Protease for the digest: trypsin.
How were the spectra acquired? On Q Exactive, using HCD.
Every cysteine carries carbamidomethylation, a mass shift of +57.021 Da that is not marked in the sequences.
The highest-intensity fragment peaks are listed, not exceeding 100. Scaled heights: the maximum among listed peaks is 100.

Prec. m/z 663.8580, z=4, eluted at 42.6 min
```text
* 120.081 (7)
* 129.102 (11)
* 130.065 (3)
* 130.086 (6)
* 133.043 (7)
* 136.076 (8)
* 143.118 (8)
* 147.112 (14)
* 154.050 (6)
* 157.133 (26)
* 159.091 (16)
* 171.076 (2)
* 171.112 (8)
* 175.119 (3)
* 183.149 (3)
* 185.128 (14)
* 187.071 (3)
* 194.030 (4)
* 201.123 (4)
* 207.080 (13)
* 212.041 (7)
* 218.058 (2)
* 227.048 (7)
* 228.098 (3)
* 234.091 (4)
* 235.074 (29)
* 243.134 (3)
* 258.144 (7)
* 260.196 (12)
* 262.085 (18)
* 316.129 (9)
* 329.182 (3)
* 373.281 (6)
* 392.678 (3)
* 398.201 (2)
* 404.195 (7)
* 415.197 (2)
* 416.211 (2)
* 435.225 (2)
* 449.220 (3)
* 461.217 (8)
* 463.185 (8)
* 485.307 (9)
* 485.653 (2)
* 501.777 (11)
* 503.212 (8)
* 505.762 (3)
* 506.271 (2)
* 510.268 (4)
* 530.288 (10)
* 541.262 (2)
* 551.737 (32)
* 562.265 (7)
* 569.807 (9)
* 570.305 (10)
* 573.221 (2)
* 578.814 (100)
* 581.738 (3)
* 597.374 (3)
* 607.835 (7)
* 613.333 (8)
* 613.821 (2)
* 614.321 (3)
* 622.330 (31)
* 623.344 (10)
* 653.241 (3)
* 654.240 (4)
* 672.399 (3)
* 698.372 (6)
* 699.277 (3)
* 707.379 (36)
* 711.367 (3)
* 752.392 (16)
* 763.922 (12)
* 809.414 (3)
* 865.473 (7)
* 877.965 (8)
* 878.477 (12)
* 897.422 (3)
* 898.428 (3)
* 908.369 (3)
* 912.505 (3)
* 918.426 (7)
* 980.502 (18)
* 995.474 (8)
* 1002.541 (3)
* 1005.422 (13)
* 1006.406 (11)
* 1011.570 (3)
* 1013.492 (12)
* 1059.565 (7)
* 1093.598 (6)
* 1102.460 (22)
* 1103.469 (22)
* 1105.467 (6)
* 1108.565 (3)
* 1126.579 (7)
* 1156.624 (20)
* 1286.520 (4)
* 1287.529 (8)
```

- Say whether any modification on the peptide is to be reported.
  No, none.

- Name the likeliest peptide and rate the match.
  AIGSSPLGSGEGLLGLSPGPNGHSHLLK (prob. 0.99)

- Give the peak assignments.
  578.814 -> y11++, 707.379 -> y14++, 622.330 -> y12++, 157.133 -> a2, 1156.624 -> y11, 752.392 -> b9-H2O, 147.112 -> y1, 185.128 -> b2, 763.922 -> y15++, 1013.492 -> b12, 260.196 -> y2, 129.102 -> y1-H2O, 501.777 -> y9++, 570.305 -> y11-NH3++, 530.288 -> y10++, 569.807 -> y11-H2O++, 171.112 -> internal-IG, 143.118 -> internal-IG-CO, 613.333 -> y12-H2O++, 995.474 -> b12-H2O, 258.144 -> internal-IGS, 1126.579 -> b13, 1059.565 -> y10, 698.372 -> y14-H2O++, 130.086 -> y1-NH3, 373.281 -> y3, 201.123 -> internal-LS, 614.321 -> y12-NH3++ 13C, 1108.565 -> b13-H2O, 329.182 -> b4, 597.374 -> y5, 1002.541 -> y9, 809.414 -> b10-H2O, 187.071 -> internal-GE, 613.821 -> y12-NH3++, 541.262 -> internal-PLGSGE, 398.201 -> b5-H2O, 416.211 -> b5